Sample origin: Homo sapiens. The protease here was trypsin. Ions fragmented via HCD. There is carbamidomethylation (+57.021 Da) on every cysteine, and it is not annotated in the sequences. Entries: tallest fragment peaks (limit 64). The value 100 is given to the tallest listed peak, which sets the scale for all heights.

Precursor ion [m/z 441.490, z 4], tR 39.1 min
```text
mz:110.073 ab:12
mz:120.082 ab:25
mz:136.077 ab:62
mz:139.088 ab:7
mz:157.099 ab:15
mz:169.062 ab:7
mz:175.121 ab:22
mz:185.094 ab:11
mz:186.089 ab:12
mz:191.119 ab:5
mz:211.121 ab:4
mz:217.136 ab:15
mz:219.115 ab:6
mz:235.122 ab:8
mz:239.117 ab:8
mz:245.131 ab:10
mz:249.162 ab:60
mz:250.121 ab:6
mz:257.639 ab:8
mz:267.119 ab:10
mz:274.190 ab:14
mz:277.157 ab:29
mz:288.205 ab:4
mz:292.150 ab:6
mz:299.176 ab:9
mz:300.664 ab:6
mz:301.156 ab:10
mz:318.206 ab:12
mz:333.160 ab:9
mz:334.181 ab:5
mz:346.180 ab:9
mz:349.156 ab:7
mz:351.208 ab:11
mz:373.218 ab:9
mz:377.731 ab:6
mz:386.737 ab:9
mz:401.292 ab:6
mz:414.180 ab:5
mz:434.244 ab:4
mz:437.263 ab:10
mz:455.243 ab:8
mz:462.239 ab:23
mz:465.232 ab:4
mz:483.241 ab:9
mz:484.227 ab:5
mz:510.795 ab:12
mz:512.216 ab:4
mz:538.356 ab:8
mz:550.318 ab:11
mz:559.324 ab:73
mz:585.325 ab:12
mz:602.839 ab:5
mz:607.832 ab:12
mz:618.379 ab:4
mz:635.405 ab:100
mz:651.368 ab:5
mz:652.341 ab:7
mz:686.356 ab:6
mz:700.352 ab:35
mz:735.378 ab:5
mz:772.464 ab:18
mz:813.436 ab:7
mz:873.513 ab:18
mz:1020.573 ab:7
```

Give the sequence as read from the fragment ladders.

The precursor sits at m/z 441.490 with charge 4+, so the neutral mass is 1761.931 Da.

The y-ion series, read from the C-terminus, with a start of 19.018 (water plus a proton):
y1 175.121: +156.103 = R
y2 288.205: +113.084 = L/I
y3 401.292: +113.087 = L/I
y4 538.356: +137.064 = H
y5 635.405: +97.049 = P
y6 772.464: +137.059 = H
y7 873.513: +101.049 = T
End of the y ladder to MH+: 889.43 = a gap (residues unknown)

b ladder as read from the N-terminus, with a proton (1.007) as the base:
b2 277.157: +276.150 = possibly L/I + Y
b3 334.181: +57.024 = G
b4 462.239: +128.058 = Q

b 462.239 plus y 873.513 differs from the neutral mass plus two protons by 428.19 = a gap (residues unknown)

Together the steps give [gap 276.150]GQ[gap 428.19]THPHLLR, with each open stretch written as its mass. Any L could be I.

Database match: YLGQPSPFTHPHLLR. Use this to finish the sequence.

276.150 Da is YL, whose residues add up to 276.147.
428.19 Da is PSPF, whose residues add up to 428.206.
Calculated mass 1761.931 Da; observed 1761.931 Da.

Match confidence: 90%
Peaks accounted for: {"110.073": "immonium H", "120.082": "immonium F", "136.077": "immonium Y", "157.099": "int PS-CO", "175.121": "y1", "185.094": "int PS", "186.089": "int GQ", "211.121": "int TH-CO", "217.136": "int PF-CO", "235.122": "int HP", "239.117": "int TH", "245.131": "int PF", "249.162": "a2", "277.157": "b2", "288.205": "y2", "299.176": "int LGQ", "318.206": "y5 2+", "334.181": "b3", "346.180": "int PFT", "373.218": "y9 3+", "386.737": "y6 2+", "401.292": "y3", "434.244": "a4", "437.263": "y7 2+", "462.239": "b4", "483.241": "int PFTH", "510.795": "y8 2+", "538.356": "y4", "550.318": "y9-H2O 2+", "559.324": "y9 2+", "602.839": "y10 2+", "618.379": "y5-NH3", "635.405": "y5", "651.368": "y11 2+", "772.464": "y6", "873.513": "y7"}